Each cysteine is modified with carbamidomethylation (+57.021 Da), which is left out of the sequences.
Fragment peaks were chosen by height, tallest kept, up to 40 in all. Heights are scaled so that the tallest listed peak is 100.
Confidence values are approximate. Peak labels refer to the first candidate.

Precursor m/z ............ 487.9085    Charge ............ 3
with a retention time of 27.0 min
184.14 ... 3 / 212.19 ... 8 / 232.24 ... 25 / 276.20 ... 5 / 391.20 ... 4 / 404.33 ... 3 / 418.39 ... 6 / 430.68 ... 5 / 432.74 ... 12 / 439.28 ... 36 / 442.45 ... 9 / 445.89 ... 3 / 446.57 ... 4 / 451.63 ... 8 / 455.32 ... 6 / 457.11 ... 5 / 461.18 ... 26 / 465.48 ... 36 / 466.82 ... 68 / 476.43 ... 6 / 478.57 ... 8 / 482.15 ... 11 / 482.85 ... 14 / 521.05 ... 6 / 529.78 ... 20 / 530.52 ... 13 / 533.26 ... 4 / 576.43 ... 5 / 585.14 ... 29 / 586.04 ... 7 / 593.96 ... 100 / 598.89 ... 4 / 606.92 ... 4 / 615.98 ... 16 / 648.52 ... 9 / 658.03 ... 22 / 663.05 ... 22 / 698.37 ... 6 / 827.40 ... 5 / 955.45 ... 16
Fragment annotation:
| m/z | ion |
|---|---|
| 232.24 | y2 +GR |
| 465.48 | y8^2+ |
| 529.78 | y9^2+ +E |
| 593.96 | y10^2+ +Q |
| 658.03 | y11^2+ +K |
| 439.28 | y11^3+ |
| 276.20 | b2 +M[+15.9949]K |
| 404.33 | b3 +Q |
| 533.26 | b4 +E |
| 615.98 | b10^2+ |
| 606.92 | b10-H2O^2+ |
| 585.14 | y10-H2O^2+ or y10-NH3^2+ |
| 482.15 | precursor-H2O^3+ |
Leading candidate: M[+15.9949]KQEPVRTEDGR
Confidence in the match: secure
PTMs: oxidation on M1; Elemental formula: C58H100N20O22S; Calculated mass: 1460.7042 Da; Matched intensity: 52%; Cleavages seen: 5 of 11; From protein: Rho-related GTP-binding protein RhoB (RHOB, A0A6J0SU84); Residues: 134-145; Neutral mass: 1460.704 Da

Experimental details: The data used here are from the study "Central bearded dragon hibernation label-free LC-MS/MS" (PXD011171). Origin (species): Pogona vitticeps. The protease used was trypsin. For these measurements the instrument was Orbitrap Fusion Lumos. Fragment m/z values are accurate only to about 0.5.